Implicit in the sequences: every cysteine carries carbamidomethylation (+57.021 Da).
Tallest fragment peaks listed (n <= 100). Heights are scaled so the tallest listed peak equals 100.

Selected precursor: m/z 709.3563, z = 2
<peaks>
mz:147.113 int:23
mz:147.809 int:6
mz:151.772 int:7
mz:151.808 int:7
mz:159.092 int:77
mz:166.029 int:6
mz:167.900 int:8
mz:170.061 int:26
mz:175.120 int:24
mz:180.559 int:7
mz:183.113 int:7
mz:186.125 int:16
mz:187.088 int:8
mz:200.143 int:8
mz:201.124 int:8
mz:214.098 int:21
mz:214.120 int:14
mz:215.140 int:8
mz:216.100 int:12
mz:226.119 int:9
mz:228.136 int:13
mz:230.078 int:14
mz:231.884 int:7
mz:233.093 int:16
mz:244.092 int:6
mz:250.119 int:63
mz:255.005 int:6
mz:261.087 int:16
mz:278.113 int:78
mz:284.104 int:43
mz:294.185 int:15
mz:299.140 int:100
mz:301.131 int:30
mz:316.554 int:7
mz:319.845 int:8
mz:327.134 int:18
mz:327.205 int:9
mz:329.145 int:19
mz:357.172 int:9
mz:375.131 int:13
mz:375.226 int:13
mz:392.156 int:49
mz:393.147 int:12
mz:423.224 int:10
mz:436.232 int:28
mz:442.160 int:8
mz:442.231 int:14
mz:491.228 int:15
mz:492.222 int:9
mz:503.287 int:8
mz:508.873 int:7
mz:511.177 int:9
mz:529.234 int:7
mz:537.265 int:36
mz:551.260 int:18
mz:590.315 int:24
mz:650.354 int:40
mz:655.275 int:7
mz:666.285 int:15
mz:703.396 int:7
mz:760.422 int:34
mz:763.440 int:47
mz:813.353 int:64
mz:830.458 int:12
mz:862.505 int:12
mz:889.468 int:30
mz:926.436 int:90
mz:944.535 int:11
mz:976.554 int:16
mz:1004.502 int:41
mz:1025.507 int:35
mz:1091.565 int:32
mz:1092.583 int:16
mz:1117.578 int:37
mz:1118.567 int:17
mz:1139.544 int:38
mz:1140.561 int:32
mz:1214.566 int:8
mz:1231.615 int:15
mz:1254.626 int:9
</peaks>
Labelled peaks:
  147.11 y1
  294.19 y2
  423.22 y3
  537.27 y4
  650.35 y5
  763.44 y6
  862.51 y7
  976.55 y8
  1091.57 y9
  1254.63 y10
  327.13 b2
  442.16 b3
  655.28 b5
  299.14 a2
  327.21 internal NVI
  329.15 internal DNV
  442.23 internal DNVI
Rank 1: YYDNVIINEFK - 99%
Mods: none; Formula: C67H96N14O20; Calculated mass: 1416.6925 Da; Error: +3.9 ppm; Matched intensity: 24%; Backbone bonds with an ion: 10 of 10; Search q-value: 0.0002; Measured neutral mass: 1416.698 Da
Probable co-eluting peptide: NYNVLFDDNFR (2+, m/z 708.83): y1 175.12, b2 278.11, b3 392.16, y3 436.23, b4 491.23, y4 551.26, y5 666.29, y6 813.35, y7 926.44, y8 1025.51, y9 1139.54

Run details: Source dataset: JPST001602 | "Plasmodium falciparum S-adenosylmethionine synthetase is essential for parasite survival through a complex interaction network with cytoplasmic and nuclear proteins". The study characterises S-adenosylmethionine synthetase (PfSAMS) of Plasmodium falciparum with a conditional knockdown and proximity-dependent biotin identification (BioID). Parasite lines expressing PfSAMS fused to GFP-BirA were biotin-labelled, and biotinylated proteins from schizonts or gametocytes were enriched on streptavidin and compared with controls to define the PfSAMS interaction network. The sample: organism: Plasmodium falciparum; strain: NF54; extract: streptavidin pull-down of biotinylated proteins; method: nanoLC-MS/MS Orbitrap Exploris 480 DDA positive mode. The peptides result from digestion with trypsin. Frag. method: HCD.